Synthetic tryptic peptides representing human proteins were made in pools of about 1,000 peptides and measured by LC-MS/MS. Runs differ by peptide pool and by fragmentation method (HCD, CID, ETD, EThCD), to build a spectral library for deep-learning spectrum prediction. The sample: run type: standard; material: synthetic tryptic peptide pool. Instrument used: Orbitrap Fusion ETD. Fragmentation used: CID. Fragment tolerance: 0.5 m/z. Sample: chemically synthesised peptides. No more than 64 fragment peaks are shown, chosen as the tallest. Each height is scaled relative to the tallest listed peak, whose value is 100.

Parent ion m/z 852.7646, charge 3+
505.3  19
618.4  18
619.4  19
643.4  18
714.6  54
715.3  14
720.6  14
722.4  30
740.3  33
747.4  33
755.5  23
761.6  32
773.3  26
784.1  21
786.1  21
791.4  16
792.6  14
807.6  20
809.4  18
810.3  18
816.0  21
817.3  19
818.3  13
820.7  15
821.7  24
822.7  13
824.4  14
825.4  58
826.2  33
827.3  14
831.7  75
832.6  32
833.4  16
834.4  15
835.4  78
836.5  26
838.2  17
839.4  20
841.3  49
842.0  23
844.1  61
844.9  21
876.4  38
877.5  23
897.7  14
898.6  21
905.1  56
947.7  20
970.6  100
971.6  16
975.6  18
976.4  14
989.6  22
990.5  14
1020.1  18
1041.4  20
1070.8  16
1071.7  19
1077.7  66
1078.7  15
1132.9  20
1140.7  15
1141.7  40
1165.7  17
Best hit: EAM[Oxidation]EWVIHKLNAEIEELTASAR, 0.90
Modified residues: oxidation on M3
Chemical formula: C111H178N30O37S
Monoisotopic mass: 2555.2690 Da
Mass error: +1.2 ppm
Matched intensity: 16%
Precursor neutral mass: 2555.272 Da
Assigned peaks:
505.3  19 y5
618.4  18 y6
619.4  19 ?
643.4  18 ?
714.6  54 ?
715.3  14 ?
720.6  14 ?
722.4  30 ?
740.3  33 ?
747.4  33 y7
755.5  23 ?
761.6  32 ?
773.3  26 y14^2
784.1  21 ?
786.1  21 ?
791.4  16 ?
792.6  14 ?
807.6  20 ?
809.4  18 ?
810.3  18 ?
816.0  21 ?
817.3  19 ?
818.3  13 ?
820.7  15 ?
821.7  24 ?
822.7  13 ?
824.4  14 ?
825.4  58 ?
826.2  33 ?
827.3  14 ?
831.7  75 ?
832.6  32 ?
833.4  16 ?
834.4  15 ?
835.4  78 ?
836.5  26 ?
838.2  17 ?
839.4  20 ?
841.3  49 b14^2 or y15^2
842.0  23 ?
844.1  61 ?
844.9  21 ?
876.4  38 y8
877.5  23 y8 M+1
897.7  14 ?
898.6  21 ?
905.1  56 ?
947.7  20 y17^2
970.6  100 ?
971.6  16 ?
975.6  18 ?
976.4  14 ?
989.6  22 y9
990.5  14 y9 M+1
1020.1  18 ?
1041.4  20 ?
1070.8  16 ?
1071.7  19 ?
1077.7  66 ?
1078.7  15 ?
1132.9  20 ?
1140.7  15 b9
1141.7  40 ?
1165.7  17 ?